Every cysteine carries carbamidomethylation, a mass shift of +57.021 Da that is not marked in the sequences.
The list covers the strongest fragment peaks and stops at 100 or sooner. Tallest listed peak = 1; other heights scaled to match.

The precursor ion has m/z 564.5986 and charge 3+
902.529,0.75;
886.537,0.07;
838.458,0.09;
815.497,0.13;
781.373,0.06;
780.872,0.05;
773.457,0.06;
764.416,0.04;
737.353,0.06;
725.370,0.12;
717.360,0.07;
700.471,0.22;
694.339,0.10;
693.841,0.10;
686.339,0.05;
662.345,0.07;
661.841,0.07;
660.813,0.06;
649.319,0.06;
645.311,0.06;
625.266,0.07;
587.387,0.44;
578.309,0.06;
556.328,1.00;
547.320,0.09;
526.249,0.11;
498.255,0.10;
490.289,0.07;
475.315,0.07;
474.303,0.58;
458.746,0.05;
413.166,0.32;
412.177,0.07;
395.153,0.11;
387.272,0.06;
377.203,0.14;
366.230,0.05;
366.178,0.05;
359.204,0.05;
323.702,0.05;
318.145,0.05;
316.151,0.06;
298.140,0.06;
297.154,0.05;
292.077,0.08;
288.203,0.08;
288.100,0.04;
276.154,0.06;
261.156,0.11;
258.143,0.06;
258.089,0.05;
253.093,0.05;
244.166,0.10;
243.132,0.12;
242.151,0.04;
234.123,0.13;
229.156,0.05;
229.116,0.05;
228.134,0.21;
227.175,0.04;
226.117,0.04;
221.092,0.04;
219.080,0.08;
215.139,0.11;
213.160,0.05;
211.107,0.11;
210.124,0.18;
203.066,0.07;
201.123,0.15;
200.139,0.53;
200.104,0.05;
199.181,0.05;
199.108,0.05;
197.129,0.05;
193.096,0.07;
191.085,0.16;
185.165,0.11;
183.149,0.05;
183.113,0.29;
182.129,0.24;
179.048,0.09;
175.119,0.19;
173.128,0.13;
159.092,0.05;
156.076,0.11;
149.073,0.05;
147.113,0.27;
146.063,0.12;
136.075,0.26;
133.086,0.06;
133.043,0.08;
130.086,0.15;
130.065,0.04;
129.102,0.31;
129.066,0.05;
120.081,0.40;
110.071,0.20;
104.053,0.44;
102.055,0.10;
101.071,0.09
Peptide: MSSPCHIEM(ox)ILTEK
Match confidence: probable, 85%
Next best: something else - unlikely, 15%
Modifications: oxidation on M9
Theoretical neutral mass: 1690.7729 Da
Precursor error: +0.7 ppm
Intensity explained: 21%
Source protein: Large ribosomal subunit protein uL22 (RPL17, P18621)
Location: 140-153
Precursor neutral mass: 1690.774 Da
Cleavage: one end was not made by the enzyme
Order not shown by the fragments: C5-I10
Peaks accounted for: [(147.113, "y(1)"), (276.154, "y(2)"), (377.203, "y(3)"), (490.289, "y(4)"), (645.311, "y(10)++"), (693.841, "y(11)++"), (737.353, "y(12)++"), (780.872, "y(13)++"), (219.080, "b(2)"), (129.102, "y(1)-H2O"), (130.086, "y(1)-NH3"), (258.143, "y(2)-H2O"), (661.841, "y(11)-CH4SO++"), (288.100, "b(3)-H2O"), (191.085, "a(2)"), (102.055, "E immonium"), (104.053, "M immonium"), (110.071, "H immonium"), (133.043, "C(cam) immonium"), (662.345, "y(11)-CH4SO++ 13C"), (694.339, "y(11)++ 13C"), (781.373, "y(13)++ 13C")]

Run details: The sample was obtained from Homo sapiens. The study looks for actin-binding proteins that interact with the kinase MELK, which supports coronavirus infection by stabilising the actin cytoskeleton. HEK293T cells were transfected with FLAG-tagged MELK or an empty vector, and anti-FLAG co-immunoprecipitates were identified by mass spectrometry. Digestion was done with trypsin. Spectra were acquired by HCD fragmentation; the instrument was Q Exactive HF.